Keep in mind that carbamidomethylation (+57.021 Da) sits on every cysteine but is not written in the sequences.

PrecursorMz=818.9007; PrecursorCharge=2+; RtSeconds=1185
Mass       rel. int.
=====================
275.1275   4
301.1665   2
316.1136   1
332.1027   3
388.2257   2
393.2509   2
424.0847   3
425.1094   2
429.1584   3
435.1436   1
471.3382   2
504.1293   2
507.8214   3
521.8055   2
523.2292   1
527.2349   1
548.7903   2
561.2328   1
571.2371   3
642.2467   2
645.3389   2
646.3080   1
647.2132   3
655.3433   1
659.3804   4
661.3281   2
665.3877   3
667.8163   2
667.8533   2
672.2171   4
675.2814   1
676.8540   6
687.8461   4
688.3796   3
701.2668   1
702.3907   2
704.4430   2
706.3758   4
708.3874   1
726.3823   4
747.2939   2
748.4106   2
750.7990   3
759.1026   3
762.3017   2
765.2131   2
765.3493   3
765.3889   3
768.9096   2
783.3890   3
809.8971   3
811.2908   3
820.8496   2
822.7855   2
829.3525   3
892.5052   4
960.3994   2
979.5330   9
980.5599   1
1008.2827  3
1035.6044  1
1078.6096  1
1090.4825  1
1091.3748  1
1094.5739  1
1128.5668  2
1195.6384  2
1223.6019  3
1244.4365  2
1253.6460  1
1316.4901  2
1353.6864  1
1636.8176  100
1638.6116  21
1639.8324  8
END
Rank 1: ADVQEDSTGGVQKFR, 90%
Modifications: none; Chemical formula: C68H109N21O26; Monoisotopic mass: 1635.7853 Da; Backbone bonds with an ion: 6 of 14; Residues the ladder does not order: D2-Q4, T8-G10, V11-R15
Assigned peaks:
892.51	y8
979.53	y9 +S
1094.57	y10 +D
1223.60	y11 +E
783.39	y14++ +DVQ
960.40	b10
667.82	y12-NH3++
809.90	precursor-H2O++

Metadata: Organism(s): Arabidopsis thaliana. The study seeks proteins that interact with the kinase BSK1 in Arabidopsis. Proteins were cut into peptides with trypsin. Mass spectrometer timsTOF Pro, fragmentation CID.